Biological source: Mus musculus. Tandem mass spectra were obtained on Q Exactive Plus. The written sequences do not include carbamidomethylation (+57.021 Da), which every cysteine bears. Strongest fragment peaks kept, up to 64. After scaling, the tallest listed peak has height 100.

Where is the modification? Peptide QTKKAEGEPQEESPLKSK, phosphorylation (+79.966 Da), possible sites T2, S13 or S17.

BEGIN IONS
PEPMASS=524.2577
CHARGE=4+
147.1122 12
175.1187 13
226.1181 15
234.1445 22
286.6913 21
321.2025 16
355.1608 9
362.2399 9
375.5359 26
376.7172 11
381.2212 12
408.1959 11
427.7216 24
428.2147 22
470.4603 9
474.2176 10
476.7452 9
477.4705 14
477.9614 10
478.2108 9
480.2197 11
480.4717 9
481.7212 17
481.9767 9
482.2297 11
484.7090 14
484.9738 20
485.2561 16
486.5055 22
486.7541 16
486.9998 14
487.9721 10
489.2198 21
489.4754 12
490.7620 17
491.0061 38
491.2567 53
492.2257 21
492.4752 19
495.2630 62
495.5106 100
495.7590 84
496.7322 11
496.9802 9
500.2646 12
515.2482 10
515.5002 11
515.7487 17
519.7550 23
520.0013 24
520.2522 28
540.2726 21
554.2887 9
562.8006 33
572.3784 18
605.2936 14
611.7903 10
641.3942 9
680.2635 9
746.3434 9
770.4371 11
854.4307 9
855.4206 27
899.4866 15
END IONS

Modification site S13, peptide QTKKAEGEPQEES[Phospho]PLKSK. y(2) at 234.1445, y(5)²⁺ at 286.6913 and y(5) at 572.3784: consistent with S13, not with S17. y(10)³⁺ at 408.1959, b(9)²⁺ at 485.2561 and y(10)²⁺ at 611.7903 can be matched with the modification on S13, but not with it on T2.

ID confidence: secure
Peaks accounted for: 147.1122: y(1), 234.1445: y(2), 286.6913: y(5)²⁺, 321.2025: y(6)-H3PO4²⁺, 355.1608: int. EPQ, 362.2399: y(3), 408.1959: y(10)³⁺, 427.7216: b(8)-H2O²⁺, 428.2147: b(8)-NH3²⁺, 476.7452: b(9)-NH3²⁺, 485.2561: b(9)²⁺, 519.7550: precursor-H2O⁴⁺, 520.0013: precursor-NH3⁴⁺, 520.2522: precursor-NH3⁴⁺ M+1, 540.2726: b(10)-H2O²⁺, 562.8006: y(10)-H3PO4²⁺, 572.3784: y(5), 605.2936: b(11)-NH3²⁺, 611.7903: y(10)²⁺, 641.3942: y(6)-H3PO4, 770.4371: y(7)-H3PO4, 854.4307: b(8)-H2O, 855.4206: b(8)-NH3, 899.4866: y(8)-H3PO4